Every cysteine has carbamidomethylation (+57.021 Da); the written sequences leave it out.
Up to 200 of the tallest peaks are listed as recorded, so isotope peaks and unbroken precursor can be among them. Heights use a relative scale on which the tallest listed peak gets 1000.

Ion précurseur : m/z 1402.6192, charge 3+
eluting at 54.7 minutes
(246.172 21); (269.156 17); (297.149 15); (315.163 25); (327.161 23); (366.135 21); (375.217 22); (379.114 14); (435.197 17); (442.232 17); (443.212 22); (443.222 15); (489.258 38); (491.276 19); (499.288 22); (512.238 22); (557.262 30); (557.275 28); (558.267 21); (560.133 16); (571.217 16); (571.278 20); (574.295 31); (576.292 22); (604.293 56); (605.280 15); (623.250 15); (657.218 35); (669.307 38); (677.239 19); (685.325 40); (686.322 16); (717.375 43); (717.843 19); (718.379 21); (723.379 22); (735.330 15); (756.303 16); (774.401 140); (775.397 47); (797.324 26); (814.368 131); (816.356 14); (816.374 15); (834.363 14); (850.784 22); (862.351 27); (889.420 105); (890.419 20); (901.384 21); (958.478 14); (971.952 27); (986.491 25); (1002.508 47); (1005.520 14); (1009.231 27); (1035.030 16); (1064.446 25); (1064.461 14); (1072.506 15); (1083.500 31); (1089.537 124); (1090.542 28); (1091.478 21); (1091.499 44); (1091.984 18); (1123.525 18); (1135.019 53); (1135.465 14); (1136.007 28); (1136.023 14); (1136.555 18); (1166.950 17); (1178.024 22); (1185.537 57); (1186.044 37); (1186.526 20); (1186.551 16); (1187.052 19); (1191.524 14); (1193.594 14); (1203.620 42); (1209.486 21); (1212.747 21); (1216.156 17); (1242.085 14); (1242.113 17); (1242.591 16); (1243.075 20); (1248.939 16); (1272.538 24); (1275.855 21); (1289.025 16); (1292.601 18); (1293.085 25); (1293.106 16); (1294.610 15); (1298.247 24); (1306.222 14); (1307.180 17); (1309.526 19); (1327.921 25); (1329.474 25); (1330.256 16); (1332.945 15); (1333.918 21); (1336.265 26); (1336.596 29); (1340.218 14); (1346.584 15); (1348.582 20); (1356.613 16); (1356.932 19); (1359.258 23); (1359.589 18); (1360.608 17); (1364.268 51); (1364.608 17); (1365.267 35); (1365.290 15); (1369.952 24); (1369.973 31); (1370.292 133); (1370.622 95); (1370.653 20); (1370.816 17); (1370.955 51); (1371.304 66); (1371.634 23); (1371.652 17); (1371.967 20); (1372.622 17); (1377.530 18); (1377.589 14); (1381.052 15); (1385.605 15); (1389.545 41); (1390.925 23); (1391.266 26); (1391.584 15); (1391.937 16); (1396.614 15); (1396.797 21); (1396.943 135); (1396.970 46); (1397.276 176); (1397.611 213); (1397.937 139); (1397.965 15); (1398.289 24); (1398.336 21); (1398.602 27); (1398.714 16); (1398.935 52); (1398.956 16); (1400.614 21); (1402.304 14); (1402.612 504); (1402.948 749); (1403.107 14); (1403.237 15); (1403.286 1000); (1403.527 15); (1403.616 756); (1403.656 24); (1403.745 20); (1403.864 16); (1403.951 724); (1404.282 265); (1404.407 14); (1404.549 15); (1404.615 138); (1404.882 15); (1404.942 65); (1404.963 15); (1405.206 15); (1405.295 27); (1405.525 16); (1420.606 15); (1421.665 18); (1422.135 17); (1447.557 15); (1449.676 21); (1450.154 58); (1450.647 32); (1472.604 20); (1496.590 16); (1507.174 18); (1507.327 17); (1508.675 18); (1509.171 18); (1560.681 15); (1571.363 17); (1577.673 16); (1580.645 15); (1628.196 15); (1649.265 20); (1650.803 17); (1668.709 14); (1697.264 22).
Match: NSIQNQESYEDGPCTITSNKNS[Phospho]DNNLLSLDGLDNEVK, probability 0.85; else NSIQNQESYEDGPCTITS[Phospho]NKNSDNNLLSLDGLDNEVK, probability 0.10
The site of the modification is ambiguous.
PTMs: phosphorylation on S22
Theoretical neutral mass: 4204.8380 Da
Order not fixed by the main ion series: N1-I3, G12-C14, N19-L27, E35-K37
Peak assignments for the leading candidate:
ion	m/z
b3-H2O	297.149
b3	315.163
y3	375.217
b4	443.222
y4	489.258
b5	557.262
b5 isotope	558.267
y5	604.293
b6	685.325
b6 isotope	686.322
y6	717.375
y6 isotope	718.379
y7	774.401
b7-NH3	797.324
b7	814.368
y8	889.420
y8 isotope	890.419
b8	901.384
y9	1002.508
b9	1064.446
y10-NH3	1072.506
y10	1089.537
y10 isotope	1090.542
y19++	1091.499
y20++	1135.019
y21-H3PO4++	1136.555
y21++	1185.537
y21++ isotope	1186.044
y21++ 2nd isotope	1186.551
y21++ 3rd isotope	1187.052
y22++	1242.085
y22++ isotope	1242.591
y23++	1292.601
y23++ isotope	1293.106
precursor-H3PO4+++	1369.952
precursor-H2O+++	1396.614
precursor-NH3+++	1396.943
precursor-NH3+++ isotope	1397.276
precursor-NH3+++ 2nd isotope	1397.611
precursor-NH3+++ 3rd isotope	1397.937
precursor+++	1402.612
precursor+++ isotope	1402.948
precursor+++ 2nd isotope	1403.286
precursor+++ 3rd isotope	1403.616
y26++	1449.676
y27++	1507.174

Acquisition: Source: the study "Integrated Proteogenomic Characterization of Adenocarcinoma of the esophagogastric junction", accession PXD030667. The sample was obtained from Homo sapiens. Proteolytic enzyme: trypsin. The instrument was autoflex.